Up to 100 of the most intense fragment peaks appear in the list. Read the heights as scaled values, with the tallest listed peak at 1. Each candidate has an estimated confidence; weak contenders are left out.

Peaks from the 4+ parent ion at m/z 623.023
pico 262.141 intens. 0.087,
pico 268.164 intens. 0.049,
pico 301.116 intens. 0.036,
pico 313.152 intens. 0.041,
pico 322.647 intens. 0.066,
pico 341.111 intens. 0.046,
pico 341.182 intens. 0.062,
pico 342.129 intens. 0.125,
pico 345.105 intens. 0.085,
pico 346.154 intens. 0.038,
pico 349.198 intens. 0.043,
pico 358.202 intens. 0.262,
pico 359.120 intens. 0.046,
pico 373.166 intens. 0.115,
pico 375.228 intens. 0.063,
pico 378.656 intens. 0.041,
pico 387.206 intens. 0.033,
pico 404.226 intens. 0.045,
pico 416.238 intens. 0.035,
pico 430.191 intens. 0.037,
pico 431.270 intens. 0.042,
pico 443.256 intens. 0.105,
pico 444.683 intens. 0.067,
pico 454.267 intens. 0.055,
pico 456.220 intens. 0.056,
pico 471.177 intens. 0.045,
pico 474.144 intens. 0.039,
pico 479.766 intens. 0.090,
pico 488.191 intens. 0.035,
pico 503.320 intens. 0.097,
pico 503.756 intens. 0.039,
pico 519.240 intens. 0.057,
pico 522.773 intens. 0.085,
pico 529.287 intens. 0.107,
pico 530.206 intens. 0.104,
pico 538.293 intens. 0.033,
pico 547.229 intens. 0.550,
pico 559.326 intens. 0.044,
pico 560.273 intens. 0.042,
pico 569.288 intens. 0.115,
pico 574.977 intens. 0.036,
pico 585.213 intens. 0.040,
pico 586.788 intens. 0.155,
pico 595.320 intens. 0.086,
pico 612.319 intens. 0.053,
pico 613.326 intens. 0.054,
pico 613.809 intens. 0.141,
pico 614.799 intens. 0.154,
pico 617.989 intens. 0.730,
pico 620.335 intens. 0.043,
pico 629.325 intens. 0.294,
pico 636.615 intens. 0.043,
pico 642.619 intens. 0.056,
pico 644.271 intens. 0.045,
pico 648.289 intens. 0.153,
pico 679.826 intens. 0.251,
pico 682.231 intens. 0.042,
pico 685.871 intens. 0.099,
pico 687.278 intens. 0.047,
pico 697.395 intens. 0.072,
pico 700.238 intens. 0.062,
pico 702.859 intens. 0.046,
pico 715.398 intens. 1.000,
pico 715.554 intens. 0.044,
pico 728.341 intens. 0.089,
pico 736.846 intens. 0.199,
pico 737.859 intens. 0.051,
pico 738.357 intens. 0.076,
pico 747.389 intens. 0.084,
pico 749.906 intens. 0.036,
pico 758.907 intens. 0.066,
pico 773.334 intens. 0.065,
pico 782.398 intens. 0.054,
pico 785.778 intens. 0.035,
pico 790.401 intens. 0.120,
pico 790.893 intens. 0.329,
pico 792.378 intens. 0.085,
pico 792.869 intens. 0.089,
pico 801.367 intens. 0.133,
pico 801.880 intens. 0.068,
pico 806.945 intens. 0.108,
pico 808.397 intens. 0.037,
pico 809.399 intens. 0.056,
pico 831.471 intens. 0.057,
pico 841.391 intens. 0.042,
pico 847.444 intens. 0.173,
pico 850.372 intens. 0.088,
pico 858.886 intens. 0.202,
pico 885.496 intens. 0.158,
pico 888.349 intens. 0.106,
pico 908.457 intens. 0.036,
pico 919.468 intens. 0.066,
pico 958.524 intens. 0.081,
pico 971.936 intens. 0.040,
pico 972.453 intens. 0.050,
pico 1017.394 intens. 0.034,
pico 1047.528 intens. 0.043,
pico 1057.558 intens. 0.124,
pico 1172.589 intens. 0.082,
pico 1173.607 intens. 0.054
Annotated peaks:
y(2): 262.141
internal GIP: 268.164
internal NDA: 301.116
b(3)-NH3: 313.152
b(6) 2+: 322.647
internal DEN-H2O: 341.111
internal PDK: 341.182
internal PED: 342.129
internal DGDG: 345.105
internal KGC(cam): 346.154
y(6)-H2O 2+: 349.198
y(6) 2+: 358.202
internal DEN: 359.120
y(3): 375.228
b(7)-NH3 2+: 378.656
b(4): 387.206
y(8) 2+: 443.256
b(8) 2+: 444.683
internal IPDK: 454.267
internal PEDE: 471.177
internal DEND: 474.144
y(4): 503.320
y(10) 2+: 529.287
b(5)-NH3: 530.206
b(5): 547.229
internal PEDEN: 585.213
y(11) 2+: 586.788
y(12)-NH3 2+: 613.809
b(6): 644.271
y(18) 3+: 648.289
y(13) 2+: 679.826
y(6)-H2O: 697.395
internal PEDEND: 700.238
y(6): 715.398
y(14)-NH3 2+: 728.341
y(14) 2+: 736.846
b(7): 773.334
y(15)-H2O 2+: 792.378
y(15)-NH3 2+: 792.869
y(15) 2+: 801.367
y(16)-NH3 2+: 850.372
y(16) 2+: 858.886
y(8): 885.496
b(8): 888.349
y(18) 2+: 971.936
b(9): 1017.394
y(10): 1057.558
y(11): 1172.589
First choice: SNKGC(cam)PEDENDADGDGIPDKLDK [firm]
PTMs: carbamidomethylation on C5; Calculated mass: 2488.0660 Da; Matched intensity: 56%; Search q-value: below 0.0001; Protein: OmpA domain protein (MXAN_2090, Q1DAK4); Species: Myxococcus xanthus; Precursor neutral mass: 2488.063 Da; Order taken from the database: S1-G4, D11-A12, G14-D15, G16-I17, P18-D19, D22-K23

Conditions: The material is from Myxococcus xanthus DK 1622. Recorded for this sample: strain: DK1622 background; material: cells. Proteins were digested with trypsin. The instrument in this experiment was Orbitrap Exploris 480; ions were fragmented by HCD.